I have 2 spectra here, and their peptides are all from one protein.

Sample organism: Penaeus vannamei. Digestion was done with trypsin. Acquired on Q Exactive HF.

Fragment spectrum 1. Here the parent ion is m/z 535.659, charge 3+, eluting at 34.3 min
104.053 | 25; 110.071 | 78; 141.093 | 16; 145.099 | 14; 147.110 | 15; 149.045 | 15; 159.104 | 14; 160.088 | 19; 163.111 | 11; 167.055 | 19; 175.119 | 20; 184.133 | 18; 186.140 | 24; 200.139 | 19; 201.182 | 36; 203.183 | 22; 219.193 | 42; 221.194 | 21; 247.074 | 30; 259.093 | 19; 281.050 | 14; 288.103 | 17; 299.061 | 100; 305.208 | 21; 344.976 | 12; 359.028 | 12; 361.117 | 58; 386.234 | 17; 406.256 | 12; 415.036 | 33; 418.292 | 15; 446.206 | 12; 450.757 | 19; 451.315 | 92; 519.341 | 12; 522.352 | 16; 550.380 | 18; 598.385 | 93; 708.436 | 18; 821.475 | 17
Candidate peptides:
* (itraq8)-LFAANPHVK(itraq8), 98%
Marked peaks:
451.315  y1
550.380  y2
418.292  b1
821.475  b5
110.071  imm(H)

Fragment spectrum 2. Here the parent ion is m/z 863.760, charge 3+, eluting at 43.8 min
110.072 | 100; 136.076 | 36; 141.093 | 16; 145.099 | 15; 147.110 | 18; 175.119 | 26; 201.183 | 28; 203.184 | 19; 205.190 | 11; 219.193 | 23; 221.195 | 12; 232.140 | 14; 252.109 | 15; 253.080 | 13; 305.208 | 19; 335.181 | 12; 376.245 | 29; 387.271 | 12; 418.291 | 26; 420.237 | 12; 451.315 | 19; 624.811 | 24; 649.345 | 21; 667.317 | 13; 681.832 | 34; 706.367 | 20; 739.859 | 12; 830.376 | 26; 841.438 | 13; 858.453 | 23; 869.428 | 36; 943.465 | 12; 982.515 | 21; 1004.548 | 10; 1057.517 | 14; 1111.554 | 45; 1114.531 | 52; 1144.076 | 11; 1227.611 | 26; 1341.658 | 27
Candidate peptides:
* (itraq8)-ATGDGYLEHNLGNIYNSAYGR, 99%
Marked peaks:
175.119  y1
232.140  y2
667.317  y6
830.376  y7
943.465  y8
1057.517  y9
1114.531  y10
1227.611  y11
1341.658  y12
739.859  y13 2+
376.245  b1
649.345  b4
706.367  b5
869.428  b6
982.515  b7
1111.554  b8
624.811  b9 2+
681.832  b10 2+
841.438  a6
252.109  internal HN
110.072  imm(H)
136.076  imm(Y)

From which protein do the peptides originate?
Protein containing Polysaccharide lyase family 8, central (C7M84_023750, A0A423U2Y7).

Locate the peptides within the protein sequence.
ATGDGYLEHNLGNIYNSAYGR (105-125), LFAANPHVK (492-500).

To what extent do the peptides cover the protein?
30 of 520 amino acid residues (6%).